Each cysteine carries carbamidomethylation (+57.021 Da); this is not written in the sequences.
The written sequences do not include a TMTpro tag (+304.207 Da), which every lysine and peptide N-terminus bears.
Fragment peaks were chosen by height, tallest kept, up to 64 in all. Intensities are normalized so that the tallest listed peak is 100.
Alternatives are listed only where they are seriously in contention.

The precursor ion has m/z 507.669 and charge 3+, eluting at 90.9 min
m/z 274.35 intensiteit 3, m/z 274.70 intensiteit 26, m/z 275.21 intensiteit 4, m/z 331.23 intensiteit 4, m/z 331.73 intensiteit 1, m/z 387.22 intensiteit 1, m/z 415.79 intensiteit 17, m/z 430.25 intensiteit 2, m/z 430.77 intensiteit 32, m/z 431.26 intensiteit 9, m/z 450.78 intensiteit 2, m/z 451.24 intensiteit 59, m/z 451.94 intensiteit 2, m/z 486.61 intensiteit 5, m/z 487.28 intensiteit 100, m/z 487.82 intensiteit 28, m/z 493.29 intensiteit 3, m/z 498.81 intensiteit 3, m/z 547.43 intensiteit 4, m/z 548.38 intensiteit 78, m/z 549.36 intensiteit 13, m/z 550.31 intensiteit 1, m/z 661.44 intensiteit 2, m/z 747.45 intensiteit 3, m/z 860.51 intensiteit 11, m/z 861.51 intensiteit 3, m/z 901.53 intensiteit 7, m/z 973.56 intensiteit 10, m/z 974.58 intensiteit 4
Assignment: ELSLLLPK - confident
Calculated mass: 1519.9835 Da
Bonds covered: 5 of 7
From protein: Acetyltransferase, GNAT family (KY5_2285, A0A291Q735)
Protein positions: 35-42
Species: Streptomyces formicae
Residues whose order the peaks leave open: E1-L2, S3-L4
Annotated peaks:
m/z 274.35 intensiteit 3 (?), m/z 274.70 intensiteit 26 (y2²⁺), m/z 275.21 intensiteit 4 (?), m/z 331.23 intensiteit 4 (y3²⁺), m/z 331.73 intensiteit 1 (?), m/z 387.22 intensiteit 1 (?), m/z 415.79 intensiteit 17 (?), m/z 430.25 intensiteit 2 (?), m/z 430.77 intensiteit 32 (b5²⁺), m/z 431.26 intensiteit 9 (?), m/z 450.78 intensiteit 2 (?), m/z 451.24 intensiteit 59 (y1), m/z 451.94 intensiteit 2 (?), m/z 486.61 intensiteit 5 (?), m/z 487.28 intensiteit 100 (b6²⁺), m/z 487.82 intensiteit 28 (?), m/z 493.29 intensiteit 3 (?), m/z 498.81 intensiteit 3 (?), m/z 547.43 intensiteit 4 (b2), m/z 548.38 intensiteit 78 (y2), m/z 549.36 intensiteit 13 (y2+i), m/z 550.31 intensiteit 1 (?), m/z 661.44 intensiteit 2 (y3), m/z 747.45 intensiteit 3 (b4), m/z 860.51 intensiteit 11 (b5), m/z 861.51 intensiteit 3 (b5+i), m/z 901.53 intensiteit 7 (?), m/z 973.56 intensiteit 10 (b6), m/z 974.58 intensiteit 4 (?)

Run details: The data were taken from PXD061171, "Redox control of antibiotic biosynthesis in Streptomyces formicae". Organism: Streptomyces formicae. Proteins were subjected to digestion with trypsin. Fragmentation was carried out by CID, with Orbitrap Eclipse as the instrument. The fragment scans are low resolution (about ±0.5 m/z).